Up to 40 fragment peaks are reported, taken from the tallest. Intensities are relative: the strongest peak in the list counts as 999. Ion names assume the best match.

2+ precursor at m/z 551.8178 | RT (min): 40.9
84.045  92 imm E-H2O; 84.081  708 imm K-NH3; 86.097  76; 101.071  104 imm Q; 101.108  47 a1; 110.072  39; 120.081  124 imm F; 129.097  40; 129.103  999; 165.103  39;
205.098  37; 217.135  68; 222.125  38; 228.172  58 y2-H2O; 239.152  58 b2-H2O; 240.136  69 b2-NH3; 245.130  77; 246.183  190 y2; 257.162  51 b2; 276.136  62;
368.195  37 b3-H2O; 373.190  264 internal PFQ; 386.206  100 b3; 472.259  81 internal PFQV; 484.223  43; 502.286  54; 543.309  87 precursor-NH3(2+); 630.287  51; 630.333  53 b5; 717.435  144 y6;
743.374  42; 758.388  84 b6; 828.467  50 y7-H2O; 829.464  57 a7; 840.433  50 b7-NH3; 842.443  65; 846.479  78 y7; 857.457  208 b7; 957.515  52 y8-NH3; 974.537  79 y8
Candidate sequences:
  KQEPFQVKV, probability 0.99
Modified residues: none
Monoisotopic mass: 1101.6182 Da
Precursor mass error: +2.5 ppm
Bond coverage: 6 of 8
Measured neutral mass: 1101.621 Da
Residues whose order the peaks leave open: P4-F5, K8-V9

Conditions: This sample is of Homo sapiens origin. The sample: run type: fraction series; strain: SK-N-MC expressing HLA-A*02:01; material: cells; health: Ewing sarcoma; treatment: interferon gamma; dose: 100 IU/mL; time: 24 h; extract: HLA class I peptides (bb7.2 immunoprecipitation); fraction: 8. Was there a digestion step? No, the peptides were measured without protease treatment. MS instrument: Orbitrap Fusion | fragmentation: HCD.